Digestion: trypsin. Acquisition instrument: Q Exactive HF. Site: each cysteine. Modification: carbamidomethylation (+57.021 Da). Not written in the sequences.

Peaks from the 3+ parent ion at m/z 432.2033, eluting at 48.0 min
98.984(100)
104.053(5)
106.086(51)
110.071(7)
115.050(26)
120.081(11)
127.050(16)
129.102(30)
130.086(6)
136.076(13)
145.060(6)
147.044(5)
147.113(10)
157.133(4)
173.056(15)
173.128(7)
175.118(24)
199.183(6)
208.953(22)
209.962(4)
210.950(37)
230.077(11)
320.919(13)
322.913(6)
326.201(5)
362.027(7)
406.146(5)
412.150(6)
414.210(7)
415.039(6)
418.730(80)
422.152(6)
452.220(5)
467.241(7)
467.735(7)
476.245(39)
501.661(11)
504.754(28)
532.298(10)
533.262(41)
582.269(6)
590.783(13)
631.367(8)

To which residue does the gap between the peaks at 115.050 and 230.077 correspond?
Observed difference: 115.027. Matching residue: aspartate (D). Residue mass: 115.027.

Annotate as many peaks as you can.
Imm-M	104.05
b2	115.05
Imm-F	120.08
int(GD-CO)	145.06
int(GD)	173.06
y1	175.12
b3	230.08
y7 2+	418.73
y8-NH3 2+	467.74
y8 2+	476.25
y9 2+	504.75
y4-NH3	532.30
y10 2+	533.26
y11-NH3 2+	582.27
y11 2+	590.78
y5-NH3	631.37

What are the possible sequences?
1. GGDGGN(deam)GMVAFRR, probability 0.99

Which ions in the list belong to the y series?
y1, y7, y8, y9, y10 and y11.

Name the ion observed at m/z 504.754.
The m/z 504.754 peak is y9 2+, meaning the last 9 residues (GNGMVAFRR), charge 2+.